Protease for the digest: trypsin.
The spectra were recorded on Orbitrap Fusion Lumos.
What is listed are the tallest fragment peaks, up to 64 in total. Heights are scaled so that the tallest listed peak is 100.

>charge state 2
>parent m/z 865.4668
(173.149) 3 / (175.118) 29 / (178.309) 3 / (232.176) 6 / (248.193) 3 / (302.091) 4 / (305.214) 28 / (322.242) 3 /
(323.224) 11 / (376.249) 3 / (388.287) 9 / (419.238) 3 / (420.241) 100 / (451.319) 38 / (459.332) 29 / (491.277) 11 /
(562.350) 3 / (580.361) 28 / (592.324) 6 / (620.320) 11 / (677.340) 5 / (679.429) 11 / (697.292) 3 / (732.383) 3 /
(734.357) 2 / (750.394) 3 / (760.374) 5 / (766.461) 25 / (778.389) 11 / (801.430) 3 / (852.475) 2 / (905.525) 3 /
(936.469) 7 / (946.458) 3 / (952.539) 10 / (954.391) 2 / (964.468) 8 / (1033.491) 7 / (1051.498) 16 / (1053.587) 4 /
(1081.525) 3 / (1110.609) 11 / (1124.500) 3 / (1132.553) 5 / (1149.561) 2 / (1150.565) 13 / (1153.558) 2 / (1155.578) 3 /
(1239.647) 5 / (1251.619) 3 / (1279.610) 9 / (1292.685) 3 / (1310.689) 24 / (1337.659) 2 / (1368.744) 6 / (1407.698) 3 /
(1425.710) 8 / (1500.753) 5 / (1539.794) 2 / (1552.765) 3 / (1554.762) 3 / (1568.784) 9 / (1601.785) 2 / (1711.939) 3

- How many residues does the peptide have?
  Residue count: 10.

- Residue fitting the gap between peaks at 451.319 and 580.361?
  For a gap of 129.042, the match is glutamate (E), with residue mass 129.043.

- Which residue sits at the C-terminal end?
  The residue is lysine (K).

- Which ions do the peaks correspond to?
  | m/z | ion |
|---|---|
| 451.319 | y_1 +K(+304.21) |
| 580.361 | y_2 +E |
| 679.429 | y_3 +V |
| 766.461 | y_4 +S |
| 952.539 | y_5 +W |
| 1053.587 | y_6 +T |
| 1110.609 | y_7 +G |
| 1239.647 | y_8 +E |
| 1310.689 | y_9 +A |
| 420.241 | b_1 +(+304.21)-N(+0.98) |
| 491.277 | b_2 +A |
| 620.320 | b_3 +E |
| 677.340 | b_4 +G |
| 778.389 | b_5 +T |
| 964.468 | b_6 +W |
| 1051.498 | b_7 +S |
| 1150.565 | b_8 +V |
| 1279.610 | b_9 +E |
| 562.350 | y_2-18 |
| 1292.685 | y_9-18 |
| 760.374 | b_5-18 |
| 946.458 | b_6-18 |
| 1033.491 | b_7-18 |
| 1132.553 | b_8-18 |
| 592.324 | a_3 |
| 750.394 | a_5 |
| 936.469 | a_6 |
| 1251.619 | a_9 |
| 305.214 | cleaved tag |

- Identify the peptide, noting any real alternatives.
  (+304.21)-N(+0.98)AEGTWSVEK(+304.21) 99%

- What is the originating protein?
  Methanethiol oxidase (Selenbp1, P17563), residues 280 to 289.

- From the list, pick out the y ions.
  y1, y2, y3, y4, y5, y6, y7, y8 and y9.